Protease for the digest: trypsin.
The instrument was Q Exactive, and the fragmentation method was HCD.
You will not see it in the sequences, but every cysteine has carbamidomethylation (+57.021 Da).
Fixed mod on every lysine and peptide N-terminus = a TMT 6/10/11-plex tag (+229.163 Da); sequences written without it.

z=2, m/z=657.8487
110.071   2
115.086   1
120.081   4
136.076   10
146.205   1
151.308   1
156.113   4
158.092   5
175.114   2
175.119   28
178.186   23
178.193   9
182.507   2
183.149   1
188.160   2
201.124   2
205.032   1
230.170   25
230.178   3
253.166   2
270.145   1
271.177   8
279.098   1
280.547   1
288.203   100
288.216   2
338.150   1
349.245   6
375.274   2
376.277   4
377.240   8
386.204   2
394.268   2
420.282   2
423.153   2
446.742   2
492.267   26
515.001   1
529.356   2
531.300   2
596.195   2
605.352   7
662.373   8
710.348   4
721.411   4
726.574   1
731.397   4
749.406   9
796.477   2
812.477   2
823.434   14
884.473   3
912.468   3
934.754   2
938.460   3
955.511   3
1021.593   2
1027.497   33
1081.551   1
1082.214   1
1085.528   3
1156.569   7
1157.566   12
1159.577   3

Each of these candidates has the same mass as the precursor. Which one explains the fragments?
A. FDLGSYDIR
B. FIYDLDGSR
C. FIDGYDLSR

Candidate A. The b and y ions that match come to 12 for A, 3 for B and 6 for C.

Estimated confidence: 0.99
Assigned peaks:
* 175.119 = y1
* 288.203 = y2
* 710.348 = y6
* 823.434 = y7
* 938.460 = y8
* 377.240 = b1
* 492.267 = b2
* 605.352 = b3
* 662.373 = b4
* 749.406 = b5
* 912.468 = b6
* 1027.497 = b7
* 158.092 = y1-NH3
* 271.177 = y2-NH3
* 386.204 = y3-NH3
* 731.397 = b5-H2O
* 349.245 = a1
* 721.411 = a5
* 884.473 = a6
* 279.098 = int YD
* 423.153 = int GSYD
* 120.081 = imm F
* 136.076 = imm Y
* 230.170 = whole tag